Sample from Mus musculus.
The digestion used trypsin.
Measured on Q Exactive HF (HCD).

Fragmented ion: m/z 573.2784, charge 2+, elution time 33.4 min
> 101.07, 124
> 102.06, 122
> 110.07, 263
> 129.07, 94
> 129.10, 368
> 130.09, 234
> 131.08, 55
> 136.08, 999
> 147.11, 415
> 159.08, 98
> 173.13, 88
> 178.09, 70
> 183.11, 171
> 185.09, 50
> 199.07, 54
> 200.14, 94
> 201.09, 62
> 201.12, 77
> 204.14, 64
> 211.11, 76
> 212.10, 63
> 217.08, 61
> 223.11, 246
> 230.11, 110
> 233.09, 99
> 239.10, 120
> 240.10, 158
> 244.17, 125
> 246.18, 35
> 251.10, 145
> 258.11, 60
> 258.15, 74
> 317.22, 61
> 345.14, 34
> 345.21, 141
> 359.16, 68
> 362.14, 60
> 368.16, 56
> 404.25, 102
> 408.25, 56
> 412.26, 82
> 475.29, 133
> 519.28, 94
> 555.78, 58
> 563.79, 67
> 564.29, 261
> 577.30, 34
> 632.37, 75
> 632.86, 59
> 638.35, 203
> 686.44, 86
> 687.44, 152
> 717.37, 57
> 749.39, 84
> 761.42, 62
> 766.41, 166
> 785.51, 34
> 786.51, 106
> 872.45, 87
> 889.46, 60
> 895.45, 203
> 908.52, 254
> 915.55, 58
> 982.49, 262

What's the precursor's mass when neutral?
1144.542 Da = 2 × (m/z − 1.00728).

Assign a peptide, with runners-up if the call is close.
YSEQYSAAVK 99%

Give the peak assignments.
101.07 [Imm-Q] | 102.06 [Imm-E] | 129.10 [y1-H2O] | 130.09 [y1-NH3] | 131.08 [internal-SA-CO] | 136.08 [Imm-Y] | 147.11 [y1] | 159.08 [internal-SA] | 199.07 [internal-SE-H2O] | 212.10 [internal-SAA-H2O] | 217.08 [internal-SE] | 223.11 [a2] | 230.11 [internal-SAA] | 233.09 [b2-H2O] | 240.10 [internal-EQ-H2O] | 246.18 [y2] | 251.10 [b2] | 258.11 [internal-EQ] | 317.22 [y3] | 345.14 [internal-SEQ] | 362.14 [b3-H2O] | 475.29 [y5] | 638.35 [y6] | 749.39 [y7-NH3] | 766.41 [y7] | 895.45 [y8] | 982.49 [y9]

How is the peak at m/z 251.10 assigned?
The ion b2 gives the peak at m/z 251.10; it corresponds to the first 2 residues (YS), charge 1+.

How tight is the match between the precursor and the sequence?
Calc. m/z 573.2773, error +1.9 ppm.

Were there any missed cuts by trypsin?
Zero.